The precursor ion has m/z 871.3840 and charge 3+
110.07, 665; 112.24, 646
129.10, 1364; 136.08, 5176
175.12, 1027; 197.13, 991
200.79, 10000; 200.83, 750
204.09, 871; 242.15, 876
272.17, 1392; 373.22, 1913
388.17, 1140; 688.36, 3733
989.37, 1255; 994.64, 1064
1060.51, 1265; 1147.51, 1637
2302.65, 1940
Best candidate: MQQLEDEDELAYSNEESLDTPR [high]
Modifications: none | Monoisotopic mass: 2611.1232 Da | Backbone bonds with an ion: 7 of 21 | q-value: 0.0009 | From protein: Dynein heavy chain, cytoplasmic (LOC725068, A0A7M7L8C8) | Location: 4359-4380 | Species: Apis mellifera | Neutral mass: 2611.130 Da | Order not fixed by the main ion series: M1-Q3, L4-D8, E9-Y12, S13-E16, S17-D19
Assigned peaks:
136.08	imm Y
175.12	y1
242.15	internal-QL
272.17	y2
373.22	y3
388.17	b3
688.36	y6
989.37	b8
1147.51	y10

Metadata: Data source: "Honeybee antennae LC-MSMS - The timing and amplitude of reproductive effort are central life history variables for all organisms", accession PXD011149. Organism: Apis mellifera. Protease: trypsin. Which instrument? Q Exactive.